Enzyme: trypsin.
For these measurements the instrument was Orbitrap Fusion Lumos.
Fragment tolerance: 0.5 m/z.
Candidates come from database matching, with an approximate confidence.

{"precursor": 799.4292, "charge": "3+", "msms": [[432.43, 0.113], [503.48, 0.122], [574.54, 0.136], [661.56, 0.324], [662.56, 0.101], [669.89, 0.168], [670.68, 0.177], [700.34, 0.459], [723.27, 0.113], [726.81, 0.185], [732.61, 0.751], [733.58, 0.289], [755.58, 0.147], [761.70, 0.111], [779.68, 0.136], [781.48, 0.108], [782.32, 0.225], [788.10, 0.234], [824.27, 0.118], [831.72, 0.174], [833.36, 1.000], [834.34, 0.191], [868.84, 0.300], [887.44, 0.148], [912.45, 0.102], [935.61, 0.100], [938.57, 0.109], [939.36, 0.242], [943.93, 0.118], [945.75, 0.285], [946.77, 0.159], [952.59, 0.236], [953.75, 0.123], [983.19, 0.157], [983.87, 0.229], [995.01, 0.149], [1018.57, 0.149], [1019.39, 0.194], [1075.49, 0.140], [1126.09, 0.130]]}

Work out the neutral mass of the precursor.
With 1.00728 as the proton mass, (m/z − 1.00728) × 3 = 2395.266 Da.

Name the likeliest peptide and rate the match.
  ISFYLTNIGEEALNVASAAALTK (confidence 99%)

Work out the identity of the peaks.
y4 432.43; y5 503.48; y6 574.54; y7 661.56; y7 iso1 662.56; b12^2 669.89; y15^2 723.27; b13^2 726.81; y8 732.61; y8 iso1 733.58; y16^2 779.68; b15-H2O^2 824.27; y9 831.72; b15^2 833.36; b16^2 868.84; y18^2 887.44; b17^2 912.45; b8-NH3 935.61; y19^2 943.93; y10 945.75; y10 iso1 946.77; b8 952.59; b8 iso1 953.75; b19^2 983.19; b20^2 1018.57; b21^2 1075.49

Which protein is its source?
3-methyl-2-oxobutanoate dehydrogenase (2-methylpropanoyl-transferring) (SELMODRAFT_150961, D8RY23), residues 78 to 100 (not unique: other genes encoding it, 1).

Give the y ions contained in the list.
y4, y5, y6, y7, y8, y9, y10, y15, y16, y18 and y19.